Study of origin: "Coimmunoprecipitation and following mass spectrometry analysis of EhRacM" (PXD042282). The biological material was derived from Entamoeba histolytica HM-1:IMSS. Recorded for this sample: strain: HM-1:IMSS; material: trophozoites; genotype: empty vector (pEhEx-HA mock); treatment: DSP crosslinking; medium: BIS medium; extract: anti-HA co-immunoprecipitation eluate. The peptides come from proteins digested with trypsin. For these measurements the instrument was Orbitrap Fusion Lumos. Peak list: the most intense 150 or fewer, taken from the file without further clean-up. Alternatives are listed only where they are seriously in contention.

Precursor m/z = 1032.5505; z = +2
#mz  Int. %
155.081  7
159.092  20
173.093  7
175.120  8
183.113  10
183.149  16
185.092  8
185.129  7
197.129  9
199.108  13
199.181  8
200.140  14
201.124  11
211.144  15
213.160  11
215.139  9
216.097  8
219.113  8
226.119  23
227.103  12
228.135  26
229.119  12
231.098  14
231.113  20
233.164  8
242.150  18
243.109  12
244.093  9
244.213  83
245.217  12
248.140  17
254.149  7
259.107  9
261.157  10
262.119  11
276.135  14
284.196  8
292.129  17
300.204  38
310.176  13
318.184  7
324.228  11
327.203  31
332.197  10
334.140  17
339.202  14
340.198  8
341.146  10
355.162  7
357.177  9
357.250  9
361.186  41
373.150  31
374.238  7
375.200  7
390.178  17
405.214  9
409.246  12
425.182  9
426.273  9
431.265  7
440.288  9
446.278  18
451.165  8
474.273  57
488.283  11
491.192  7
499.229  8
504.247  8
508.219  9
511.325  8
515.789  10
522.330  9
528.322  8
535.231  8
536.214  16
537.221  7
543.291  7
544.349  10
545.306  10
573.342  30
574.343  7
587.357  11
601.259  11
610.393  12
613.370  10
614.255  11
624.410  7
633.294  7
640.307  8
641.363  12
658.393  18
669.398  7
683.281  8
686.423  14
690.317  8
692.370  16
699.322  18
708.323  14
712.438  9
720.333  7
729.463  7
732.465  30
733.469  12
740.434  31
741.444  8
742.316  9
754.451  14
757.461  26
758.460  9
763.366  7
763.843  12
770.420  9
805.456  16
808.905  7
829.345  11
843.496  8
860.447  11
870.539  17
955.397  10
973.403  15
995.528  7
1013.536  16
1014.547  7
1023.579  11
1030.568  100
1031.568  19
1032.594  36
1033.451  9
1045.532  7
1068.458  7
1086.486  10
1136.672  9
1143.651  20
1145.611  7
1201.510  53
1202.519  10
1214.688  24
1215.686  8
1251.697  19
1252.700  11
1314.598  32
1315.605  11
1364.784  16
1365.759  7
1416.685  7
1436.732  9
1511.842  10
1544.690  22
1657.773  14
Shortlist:
* QFNYFIDLYQPLLVYK (confidence 98%)
Modified residues: none
Theoretical neutral mass: 2063.0768 Da
Error: +4.7 ppm
Share of listed intensity explained: 16%
Bond coverage: 11 of 15
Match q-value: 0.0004
Source protein: COP9 signalosome complex subunit 3, putative (EHI_103560, C4LVK0)
Measured neutral mass: 2063.086 Da
Order not fixed by the main ion series: Q1-F2, Y9-Q10, P11-L12, Y15-K16
Marked peaks:
310.176 y(2)
409.246 y(3)
522.330 y(4)
732.465 y(6)
1023.579 y(8)
1136.672 y(9)
1251.697 y(10)
1364.784 y(11)
1511.842 y(12)
276.135 b(2)
390.178 b(3)
843.496 y(7)-17
259.107 b(2)-17
373.150 b(3)-17
535.231 b(4)-18
536.214 b(4)-17
683.281 b(5)-17
1314.598 b(10)-18
248.140 a(2)
537.221 b(4)-17 isotope
733.469 y(6) isotope
1252.700 y(10) isotope
1315.605 b(10)-18 isotope